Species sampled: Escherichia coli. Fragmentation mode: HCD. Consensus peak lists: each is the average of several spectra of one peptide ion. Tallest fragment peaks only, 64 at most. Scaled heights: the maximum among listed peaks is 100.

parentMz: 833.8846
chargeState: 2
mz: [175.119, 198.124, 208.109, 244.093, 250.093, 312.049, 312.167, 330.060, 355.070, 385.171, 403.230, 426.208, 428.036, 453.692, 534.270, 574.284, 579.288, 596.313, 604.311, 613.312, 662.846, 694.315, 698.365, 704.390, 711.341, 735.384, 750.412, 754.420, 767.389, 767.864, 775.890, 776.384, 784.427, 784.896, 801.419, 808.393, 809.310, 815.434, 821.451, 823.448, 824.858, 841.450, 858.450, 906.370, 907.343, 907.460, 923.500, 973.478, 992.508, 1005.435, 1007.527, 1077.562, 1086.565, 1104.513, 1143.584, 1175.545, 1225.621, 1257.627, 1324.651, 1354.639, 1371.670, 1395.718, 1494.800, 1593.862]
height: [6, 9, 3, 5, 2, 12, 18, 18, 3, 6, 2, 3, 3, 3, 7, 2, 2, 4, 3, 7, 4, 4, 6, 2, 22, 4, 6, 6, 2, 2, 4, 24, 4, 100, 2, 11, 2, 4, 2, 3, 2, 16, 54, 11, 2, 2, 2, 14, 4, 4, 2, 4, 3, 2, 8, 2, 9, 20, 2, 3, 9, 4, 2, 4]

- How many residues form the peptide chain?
  It has 14 residues.

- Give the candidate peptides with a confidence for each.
  #1 S[Phospho]KNNGIDPQVMVER (high)

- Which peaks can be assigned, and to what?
  175.12 y(1); 198.12 b(2)-H3PO4; 312.17 b(3)-H3PO4; 403.23 y(3); 426.21 b(4)-H3PO4; 453.69 b(8) 2+; 534.27 y(4); 596.31 b(6)-H3PO4; 711.34 b(7)-H3PO4; 784.90 prec-H3PO4 2+; 808.39 b(8)-H3PO4; 858.45 y(7); 906.37 b(8); 973.48 y(8); 1086.57 y(9); 1143.58 y(10); 1257.63 y(11); 1354.64 y(12)-NH3; 1371.67 y(12)